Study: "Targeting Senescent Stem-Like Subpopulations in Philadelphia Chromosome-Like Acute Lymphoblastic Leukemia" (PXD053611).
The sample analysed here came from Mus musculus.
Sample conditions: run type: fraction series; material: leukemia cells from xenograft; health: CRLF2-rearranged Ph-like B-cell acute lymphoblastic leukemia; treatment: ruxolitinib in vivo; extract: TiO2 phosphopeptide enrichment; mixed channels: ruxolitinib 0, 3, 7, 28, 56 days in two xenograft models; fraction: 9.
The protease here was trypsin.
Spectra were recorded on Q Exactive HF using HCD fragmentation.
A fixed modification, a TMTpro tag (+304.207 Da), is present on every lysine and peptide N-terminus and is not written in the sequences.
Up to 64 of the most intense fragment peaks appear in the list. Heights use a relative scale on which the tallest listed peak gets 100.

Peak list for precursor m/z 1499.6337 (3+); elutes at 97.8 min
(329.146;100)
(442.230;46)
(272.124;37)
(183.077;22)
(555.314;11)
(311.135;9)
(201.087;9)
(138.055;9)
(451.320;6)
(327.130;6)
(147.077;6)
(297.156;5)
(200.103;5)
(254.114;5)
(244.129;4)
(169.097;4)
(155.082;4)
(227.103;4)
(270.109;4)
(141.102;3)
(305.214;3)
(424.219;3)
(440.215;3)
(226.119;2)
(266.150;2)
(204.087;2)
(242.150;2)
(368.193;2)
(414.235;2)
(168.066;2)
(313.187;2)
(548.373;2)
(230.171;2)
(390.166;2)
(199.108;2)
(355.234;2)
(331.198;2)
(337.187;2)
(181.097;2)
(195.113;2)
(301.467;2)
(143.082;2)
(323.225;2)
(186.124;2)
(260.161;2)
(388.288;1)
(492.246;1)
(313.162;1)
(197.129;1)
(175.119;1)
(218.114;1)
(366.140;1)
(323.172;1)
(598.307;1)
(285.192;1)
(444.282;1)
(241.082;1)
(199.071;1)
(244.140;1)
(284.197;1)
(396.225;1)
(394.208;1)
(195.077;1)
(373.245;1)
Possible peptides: no peptide assigned